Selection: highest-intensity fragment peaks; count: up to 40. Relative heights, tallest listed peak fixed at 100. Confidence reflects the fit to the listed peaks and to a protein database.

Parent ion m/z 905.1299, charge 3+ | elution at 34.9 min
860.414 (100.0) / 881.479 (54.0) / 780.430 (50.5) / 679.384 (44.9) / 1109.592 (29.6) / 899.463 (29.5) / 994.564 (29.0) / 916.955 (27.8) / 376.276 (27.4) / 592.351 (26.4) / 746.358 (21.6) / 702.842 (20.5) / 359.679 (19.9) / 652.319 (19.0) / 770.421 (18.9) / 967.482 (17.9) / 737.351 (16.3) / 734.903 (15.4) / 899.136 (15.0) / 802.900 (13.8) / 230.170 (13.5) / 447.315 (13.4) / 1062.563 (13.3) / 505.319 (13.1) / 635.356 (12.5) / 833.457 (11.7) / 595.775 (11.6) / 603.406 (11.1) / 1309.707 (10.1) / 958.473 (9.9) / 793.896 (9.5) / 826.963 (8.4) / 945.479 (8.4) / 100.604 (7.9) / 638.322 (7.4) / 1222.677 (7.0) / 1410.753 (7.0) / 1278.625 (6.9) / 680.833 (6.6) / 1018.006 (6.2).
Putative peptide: (tmt)-GRC(cam)DEQASGLTSLDLTTSSEK(tmt)
Confidence: 99%
Mods: a TMT 6/10/11-plex tag on the N-terminus, carbamidomethylation on C3 and a TMT 6/10/11-plex tag on K21
Molecular formula: C105[13C]8H191N29[15N]2O43S
Error: +1.4 ppm
Matched intensity: 80%
Neutral mass: 2712.368 Da
Marked peaks: 230.170 [tag ion], 359.679 [b4^2], 376.276 [y1], 505.319 [y2], 592.351 [y3], 595.775 [b9^2], 652.319 [b10^2], 679.384 [y4], 702.842 [b11^2], 737.351 [b12-H2O^2], 746.358 [b12^2], 780.430 [y5], 793.896 [b13-H2O^2], 802.900 [b13^2], 860.414 [b14^2], 881.479 [y6], 899.463 [precursor-NH3^3], 916.955 [b15^2], 958.473 [b16-H2O^2], 967.482 [b16^2], 994.564 [y7], 1018.006 [b17^2], 1109.592 [y8], 1222.677 [y9], 1309.707 [y10], 1410.753 [y11]

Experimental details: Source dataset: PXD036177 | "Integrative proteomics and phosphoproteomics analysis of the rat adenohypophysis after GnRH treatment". The biological source of the sample is Rattus norvegicus. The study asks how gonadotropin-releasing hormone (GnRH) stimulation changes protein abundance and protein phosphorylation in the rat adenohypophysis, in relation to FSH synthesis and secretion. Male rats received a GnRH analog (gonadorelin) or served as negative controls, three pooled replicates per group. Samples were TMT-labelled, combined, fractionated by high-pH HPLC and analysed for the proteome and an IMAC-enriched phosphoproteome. Sample details: material: adenohypophysis; multiplexed conditions: negative control and GnRH (gonadorelin) treated. Digestion of the proteins employed trypsin. The fragmentation method was HCD, and the measurements were made on Q Exactive HF.